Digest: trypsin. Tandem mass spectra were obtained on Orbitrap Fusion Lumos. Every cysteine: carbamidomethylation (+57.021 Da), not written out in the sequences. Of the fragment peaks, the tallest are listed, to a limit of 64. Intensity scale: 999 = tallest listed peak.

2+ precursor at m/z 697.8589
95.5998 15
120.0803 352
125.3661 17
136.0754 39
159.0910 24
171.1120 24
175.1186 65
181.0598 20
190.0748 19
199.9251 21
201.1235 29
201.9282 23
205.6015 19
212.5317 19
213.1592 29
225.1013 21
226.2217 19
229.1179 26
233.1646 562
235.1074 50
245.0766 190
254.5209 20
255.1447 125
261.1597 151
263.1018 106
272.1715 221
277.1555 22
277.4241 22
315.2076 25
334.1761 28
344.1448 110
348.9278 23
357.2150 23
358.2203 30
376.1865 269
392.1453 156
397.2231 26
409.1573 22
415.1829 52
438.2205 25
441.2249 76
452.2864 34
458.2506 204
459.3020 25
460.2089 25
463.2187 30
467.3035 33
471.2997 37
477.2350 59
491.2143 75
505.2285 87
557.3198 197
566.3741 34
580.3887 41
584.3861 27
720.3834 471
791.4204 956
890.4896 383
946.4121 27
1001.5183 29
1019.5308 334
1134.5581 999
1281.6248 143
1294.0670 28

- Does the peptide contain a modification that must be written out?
  No, none to report.

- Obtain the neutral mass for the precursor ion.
  1393.703 Da = 2 × (m/z − 1.00728).

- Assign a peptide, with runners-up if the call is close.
  * LFDEVAYVWPR	99%

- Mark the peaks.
  175.12 [y1]; 272.17 [y2]; 458.25 [y3]; 557.32 [y4]; 720.38 [y5]; 791.42 [y6]; 890.49 [y7]; 1019.53 [y8]; 1134.56 [y9]; 1281.62 [y10]; 261.16 [b2]; 376.19 [b3]; 505.23 [b4]; 255.14 [y2-NH3]; 441.22 [y3-NH3]; 1001.52 [y8-H2O]; 233.16 [a2]; 477.24 [a4]; 171.11 [int VA]; 201.12 [int EV-CO]; 229.12 [int EV]; 235.11 [int AY]; 245.08 [int DE]; 263.10 [int FD]; 334.18 [int VAY]; 344.14 [int DEV]; 392.15 [int FDE]; 415.18 [int DEVA]; 463.22 [int EVAY]; 491.21 [int FDEV]; 120.08 [imm F]; 136.08 [imm Y]; 159.09 [imm W]

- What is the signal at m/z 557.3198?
  The signal at m/z 557.3198 is annotated y4: the last 4 residues (VWPR), charge 1+.

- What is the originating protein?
  Oxaloacetate decarboxylase (CUB97_02835, A0A2M8M7V3), residues 342 to 352; the same sequence is also encoded elsewhere (other genes: 10).

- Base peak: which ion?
  mz=1134.5581; ion=y9; description=the last 9 residues (DEVAYVWPR), charge 1+

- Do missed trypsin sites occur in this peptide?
  No.